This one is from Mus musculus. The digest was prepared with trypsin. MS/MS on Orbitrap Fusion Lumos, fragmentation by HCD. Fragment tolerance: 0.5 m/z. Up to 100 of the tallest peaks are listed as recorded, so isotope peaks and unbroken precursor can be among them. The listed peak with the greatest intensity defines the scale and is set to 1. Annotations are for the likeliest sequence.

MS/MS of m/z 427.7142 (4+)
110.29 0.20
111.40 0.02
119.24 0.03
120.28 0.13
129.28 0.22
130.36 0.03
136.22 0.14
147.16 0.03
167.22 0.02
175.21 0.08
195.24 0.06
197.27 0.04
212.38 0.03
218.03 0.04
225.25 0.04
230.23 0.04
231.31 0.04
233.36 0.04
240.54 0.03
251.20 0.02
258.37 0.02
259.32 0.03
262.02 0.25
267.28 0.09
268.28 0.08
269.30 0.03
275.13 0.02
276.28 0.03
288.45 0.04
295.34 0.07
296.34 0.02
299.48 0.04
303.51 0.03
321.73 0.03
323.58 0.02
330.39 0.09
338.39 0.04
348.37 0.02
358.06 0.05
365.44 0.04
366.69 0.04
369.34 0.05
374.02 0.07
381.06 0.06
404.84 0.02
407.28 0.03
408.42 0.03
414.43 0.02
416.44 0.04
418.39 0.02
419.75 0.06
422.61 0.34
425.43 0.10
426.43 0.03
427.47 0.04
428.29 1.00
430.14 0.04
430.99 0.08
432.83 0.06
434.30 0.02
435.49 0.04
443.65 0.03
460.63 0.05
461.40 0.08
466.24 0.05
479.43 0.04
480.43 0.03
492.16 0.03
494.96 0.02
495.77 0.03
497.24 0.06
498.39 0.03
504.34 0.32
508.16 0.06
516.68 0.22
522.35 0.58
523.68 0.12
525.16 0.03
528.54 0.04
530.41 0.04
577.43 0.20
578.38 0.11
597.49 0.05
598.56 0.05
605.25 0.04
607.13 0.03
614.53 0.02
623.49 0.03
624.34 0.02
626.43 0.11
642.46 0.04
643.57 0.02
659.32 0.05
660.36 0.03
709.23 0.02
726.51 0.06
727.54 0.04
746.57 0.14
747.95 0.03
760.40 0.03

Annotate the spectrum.
immonium F 120.28 | b7++ 425.43 | y4 461.40 | y7++ 374.02 | b5++ 295.34 | b3++ 195.24 | y2 276.28 | y1 147.16

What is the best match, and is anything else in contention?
{"EKMAEFLINNGANEK": "very likely, 85%"}

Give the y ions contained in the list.
y1, y2, y4 and y7.